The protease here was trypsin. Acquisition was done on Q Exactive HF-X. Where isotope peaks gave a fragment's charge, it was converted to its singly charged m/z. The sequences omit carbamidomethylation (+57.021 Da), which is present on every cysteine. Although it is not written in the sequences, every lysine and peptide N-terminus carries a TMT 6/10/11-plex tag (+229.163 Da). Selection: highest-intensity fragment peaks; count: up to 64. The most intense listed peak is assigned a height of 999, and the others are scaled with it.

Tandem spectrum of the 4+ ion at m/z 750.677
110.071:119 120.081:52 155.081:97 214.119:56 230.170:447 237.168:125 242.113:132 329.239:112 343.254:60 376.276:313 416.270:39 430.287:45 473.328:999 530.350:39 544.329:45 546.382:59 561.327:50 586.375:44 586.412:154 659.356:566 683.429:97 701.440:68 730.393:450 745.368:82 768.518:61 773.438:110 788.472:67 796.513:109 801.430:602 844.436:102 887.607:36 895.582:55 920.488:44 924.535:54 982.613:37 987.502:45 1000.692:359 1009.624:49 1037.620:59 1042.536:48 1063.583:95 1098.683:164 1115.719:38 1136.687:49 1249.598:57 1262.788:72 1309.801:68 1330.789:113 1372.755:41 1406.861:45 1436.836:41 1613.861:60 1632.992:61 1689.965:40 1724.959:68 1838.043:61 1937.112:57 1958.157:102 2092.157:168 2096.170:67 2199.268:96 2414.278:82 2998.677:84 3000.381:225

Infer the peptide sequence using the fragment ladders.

Precursor neutral mass is 2998.679 Da (m/z 750.677, charge state 4+).

y series, reading in from the C-terminus, initial value water plus a proton (19.018):
y1 376.276: +357.258 = K(+229.16)
y2 473.328: +97.052 = P
y3 586.412: +113.084 = L/I
y4 701.440: +115.028 = D
y5 788.472: +87.032 = S
y? 1063.583: +275.111 = a mass that would fit F + Q, or M(+15.99) + Q
y? 1632.992: +569.409 = an unassigned stretch
y? 1958.157: +325.165 = an unassigned stretch
y? 2199.268: +241.111 = an unassigned stretch
Mass difference, last y ion to MH+: 800.42 = an unassigned stretch

b ions in order from the N-terminus, measured from a proton (1.007):
b1 329.239: +328.232 = V with the terminal +229.16
b2 416.270: +87.031 = S
b3 544.329: +128.059 = Q
b4 659.356: +115.027 = D
b5 730.393: +71.037 = A
b6 801.430: +71.037 = A
b? 1042.536: +241.106 = an unassigned stretch
b? 1724.959: +682.423 = an unassigned stretch
b? 1838.043: +113.084 = L/I
b? 1937.112: +99.069 = V
b? 2414.278: +477.166 = an unassigned stretch
Whole peptide (MH+, less water) minus the last b ion: 567.40 = an unassigned stretch

The complement of y 1632.992 lies 357.26 from b 1724.959: K(+229.16)

Combined: VSQDAA{241.106}{325.165}KLV{275.111}SDLPK. These steps give only the mass of each gap. Read L as L or I.

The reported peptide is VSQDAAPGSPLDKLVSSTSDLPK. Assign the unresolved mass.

PGS accounts for the 241.106 gap (calc. 241.106).
PLD accounts for the 325.165 gap (calc. 325.164).
SST accounts for the 275.111 gap (calc. 275.112).
Calculated mass 2998.680 Da; observed 2998.679 Da.

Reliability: firm, 99%
Labelled peaks:
- y1, 376.276
- y2, 473.328
- y2(2+), 237.168
- y3, 586.412
- y4, 701.440
- y5, 788.472
- y8, 1063.583
- y11, 1632.992
- y14, 1958.157
- y17, 2199.268
- b1, 329.239
- b2, 416.270
- b3, 544.329
- b4, 659.356
- b5, 730.393
- b6, 801.430
- b9, 1042.536
- b13, 1724.959
- b14, 1838.043
- b15, 1937.112
- b20, 2414.278
- y4-H2O, 683.429
- a6, 773.438
- int(PG), 155.081
- int(PGS), 242.113
- int(LDK), 586.375
- int(PLDKL), 796.513
- int(PLDKLV), 895.582
- whole tag, 230.170